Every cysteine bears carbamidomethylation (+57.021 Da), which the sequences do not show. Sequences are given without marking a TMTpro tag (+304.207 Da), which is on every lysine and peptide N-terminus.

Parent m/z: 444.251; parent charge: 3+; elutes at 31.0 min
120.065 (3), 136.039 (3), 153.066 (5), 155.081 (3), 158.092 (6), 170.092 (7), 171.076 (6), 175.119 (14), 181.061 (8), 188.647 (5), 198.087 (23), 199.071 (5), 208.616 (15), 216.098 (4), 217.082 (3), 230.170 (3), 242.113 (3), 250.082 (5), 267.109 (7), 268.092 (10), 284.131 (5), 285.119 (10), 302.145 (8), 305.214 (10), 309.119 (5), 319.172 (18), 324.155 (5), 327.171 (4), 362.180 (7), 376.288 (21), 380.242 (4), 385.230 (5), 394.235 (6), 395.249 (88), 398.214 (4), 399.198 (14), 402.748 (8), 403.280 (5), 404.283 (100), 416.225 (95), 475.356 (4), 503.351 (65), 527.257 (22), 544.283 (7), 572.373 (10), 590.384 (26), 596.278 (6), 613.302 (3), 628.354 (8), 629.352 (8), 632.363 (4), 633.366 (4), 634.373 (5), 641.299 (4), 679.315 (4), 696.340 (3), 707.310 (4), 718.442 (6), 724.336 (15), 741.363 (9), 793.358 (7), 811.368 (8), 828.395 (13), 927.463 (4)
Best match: VVSQS(-h2o)QPGSR
How sure: 90%
Modified residues: dehydration on S5 | Chemical formula: C50[13C]7H96N16[15N]2O18 | Cleavages seen: 8 of 9 | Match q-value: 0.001 | Protein: Isoform 4 of CLIP-associating protein 1 (CLASP1, Q7Z460-4) | Position in protein: 683-692 | Protein's organism: Homo sapiens | Measured neutral mass: 1329.731 Da
Identified fragments: 155.081 = internal PG; 158.092 = y1-17; 170.092 = internal QS(-h2o)-28; 175.119 = y1; 198.087 = internal QS(-h2o); 208.616 = y4^2; 216.098 = internal SQ; 242.113 = internal PGS; 267.109 = internal SQS(-h2o)-18; 285.119 = internal SQS(-h2o); 302.145 = y3-17; 305.214 = intact tag; 319.172 = y3; 362.180 = y7-18^2; 376.288 = a1; 398.214 = y4-18; 399.198 = y4-17; 404.283 = b1; 416.225 = y4; 475.356 = a2; 503.351 = b2; 527.257 = y5-17; 544.283 = y5; 572.373 = b3-18; 590.384 = b3; 596.278 = y6-17; 613.302 = y6; 718.442 = b4; 724.336 = y7-17; 741.363 = y7; 811.368 = y8-17; 828.395 = y8; 927.463 = y9

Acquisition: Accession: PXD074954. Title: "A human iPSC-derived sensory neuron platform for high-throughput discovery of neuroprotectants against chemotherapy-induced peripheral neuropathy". The sample under study is from Homo sapiens. Sample conditions: run type: fraction series; extract: Fe-NTA phosphopeptide enrichment; fraction: 2. Cleaved with trypsin. The instrument in this experiment was Orbitrap Ascend; ions were fragmented by HCD.